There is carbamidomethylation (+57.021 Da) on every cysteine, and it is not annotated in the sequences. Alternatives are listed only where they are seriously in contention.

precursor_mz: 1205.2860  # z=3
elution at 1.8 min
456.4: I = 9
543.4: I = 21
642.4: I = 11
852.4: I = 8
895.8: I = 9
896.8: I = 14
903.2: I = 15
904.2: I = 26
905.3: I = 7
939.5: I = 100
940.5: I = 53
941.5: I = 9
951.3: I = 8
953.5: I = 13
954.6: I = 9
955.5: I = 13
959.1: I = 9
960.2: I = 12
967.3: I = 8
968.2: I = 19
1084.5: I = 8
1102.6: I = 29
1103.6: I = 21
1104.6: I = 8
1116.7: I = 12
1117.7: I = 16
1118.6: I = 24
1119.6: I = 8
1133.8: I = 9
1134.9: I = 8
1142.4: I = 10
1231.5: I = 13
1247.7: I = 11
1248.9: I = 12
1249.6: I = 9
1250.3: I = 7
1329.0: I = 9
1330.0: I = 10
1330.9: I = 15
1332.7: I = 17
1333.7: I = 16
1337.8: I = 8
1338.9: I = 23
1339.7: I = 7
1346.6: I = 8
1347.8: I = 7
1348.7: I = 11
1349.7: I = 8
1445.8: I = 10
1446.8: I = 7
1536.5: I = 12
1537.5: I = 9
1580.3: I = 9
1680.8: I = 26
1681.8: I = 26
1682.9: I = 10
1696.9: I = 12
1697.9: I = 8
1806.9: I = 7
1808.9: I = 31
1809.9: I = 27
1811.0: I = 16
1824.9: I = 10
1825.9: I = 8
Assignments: 456.4 [y(4)+], 543.4 [y(5)+], 642.4 [y(6)+], 939.5 [y(9)+], 1102.6 [y(10)+], 1332.7 [y(12)+], 1445.8 [y(13)+], 1142.4 [y(20)++], 852.4 [y(23)+++], 1536.5 [b(27)++], 1084.5 [y(10)-H2O+], 1806.9 [b(16)-NH3+], 1247.7 [b(22)-H2O++], 940.5 [y(9)+ M+1], 1333.7 [y(12)+ M+1], 1446.8 [y(13)+ M+1]
Candidate sequences:
#1 IVTEIFEEVAEAHLIQ[Deamidated]PTFITEYPAEVSPLAR	weak, 40%

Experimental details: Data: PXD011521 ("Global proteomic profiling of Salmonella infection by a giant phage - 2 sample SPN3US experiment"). Proteins were proteolysed with trypsin. Acquired on LTQ Orbitrap Velos. Fragment m/z values are accurate only to about 0.5.